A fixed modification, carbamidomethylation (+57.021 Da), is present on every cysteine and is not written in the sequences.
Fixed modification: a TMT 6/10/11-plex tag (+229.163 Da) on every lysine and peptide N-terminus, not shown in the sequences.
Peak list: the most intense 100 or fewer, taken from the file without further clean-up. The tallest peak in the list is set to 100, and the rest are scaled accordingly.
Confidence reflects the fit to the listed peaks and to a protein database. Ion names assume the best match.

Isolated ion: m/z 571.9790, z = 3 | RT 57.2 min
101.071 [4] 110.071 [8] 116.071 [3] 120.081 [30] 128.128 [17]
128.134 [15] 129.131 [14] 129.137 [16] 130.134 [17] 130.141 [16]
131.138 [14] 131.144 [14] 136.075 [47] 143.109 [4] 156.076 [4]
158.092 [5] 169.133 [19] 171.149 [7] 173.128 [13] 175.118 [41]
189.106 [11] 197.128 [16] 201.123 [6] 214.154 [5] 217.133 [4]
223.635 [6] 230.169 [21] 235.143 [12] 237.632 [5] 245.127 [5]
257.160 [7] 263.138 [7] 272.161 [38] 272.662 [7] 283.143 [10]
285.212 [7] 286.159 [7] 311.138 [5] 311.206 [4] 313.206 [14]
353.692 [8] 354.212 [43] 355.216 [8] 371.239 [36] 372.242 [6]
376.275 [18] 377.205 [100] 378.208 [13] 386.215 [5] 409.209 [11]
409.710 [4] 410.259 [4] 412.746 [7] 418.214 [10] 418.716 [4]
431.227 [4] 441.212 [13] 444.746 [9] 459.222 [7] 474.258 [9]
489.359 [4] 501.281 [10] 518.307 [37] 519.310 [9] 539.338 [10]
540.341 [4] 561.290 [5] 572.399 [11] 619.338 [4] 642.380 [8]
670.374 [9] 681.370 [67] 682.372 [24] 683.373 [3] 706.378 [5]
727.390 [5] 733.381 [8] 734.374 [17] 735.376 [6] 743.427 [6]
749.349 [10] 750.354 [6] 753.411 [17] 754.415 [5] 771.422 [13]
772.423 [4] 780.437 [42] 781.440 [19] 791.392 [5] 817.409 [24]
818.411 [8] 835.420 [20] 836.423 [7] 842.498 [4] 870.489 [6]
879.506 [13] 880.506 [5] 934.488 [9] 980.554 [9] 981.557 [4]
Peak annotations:
imm F	120.081
reporter ion	128.128
reporter ion	128.134
reporter ion	129.131
reporter ion	129.137
reporter ion	130.134
reporter ion	130.141
reporter ion	131.138
reporter ion	131.144
imm Y	136.075
y1-NH3	158.092
int(PV-CO)	169.133
int(TV-CO)	173.128
y1	175.118
int(PV)	197.128
int(TV)	201.123
int(FP-CO)	217.133
cleaved tag	230.169
int(VY-CO)	235.143
int(FP)	245.127
y2-NH3	257.160
int(VY)	263.138
int(YF-CO)	283.143
int(YF)	311.138
y3-NH3	354.212
y3-NH3 isotope	355.216
y3	371.239
y3 isotope	372.242
b1	377.205
b1 isotope	378.208
b2-CH4SO	410.259
int(PPYT)	459.222
b2	474.258
y4-NH3	501.281
y4	518.307
y4 isotope	519.310
b4-CH4SO	670.374
y5	681.370
y5 isotope	682.372
y5 2nd isotope	683.373
a4	706.378
b4	734.374
b4 isotope	735.376
b5-CH4SO	771.422
b5-CH4SO isotope	772.423
y6	780.437
y6 isotope	781.440
b5-H2O	817.409
b5-H2O isotope	818.411
b5	835.420
b5 isotope	836.423
b6-CH4SO	870.489
y7	879.506
y7 isotope	880.506
b6	934.488
y8	980.554
y8 isotope	981.557
Candidate: M[Oxidation]PPYTVVYFPVR, firm, 99%
Molecular formula: C80[13C]4H125N16[15N]O19S; Precursor mass error: -0.7 ppm; Backbone bonds with an ion: 9 of 11; Species: Homo sapiens; Observed mass: 1712.915 Da

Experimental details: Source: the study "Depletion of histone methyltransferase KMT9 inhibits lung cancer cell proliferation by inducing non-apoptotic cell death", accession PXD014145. The sample is from Homo sapiens. Recorded for this sample: strain: A549; material: cells; time: 3 days after transfection; medium: DMEM with 10% fetal calf serum; mixed conditions: siControl and siKMT9alpha knock-down, 4 replicates each. Digestion of the proteins employed trypsin. Mass spectrometer Q Exactive, fragmentation HCD.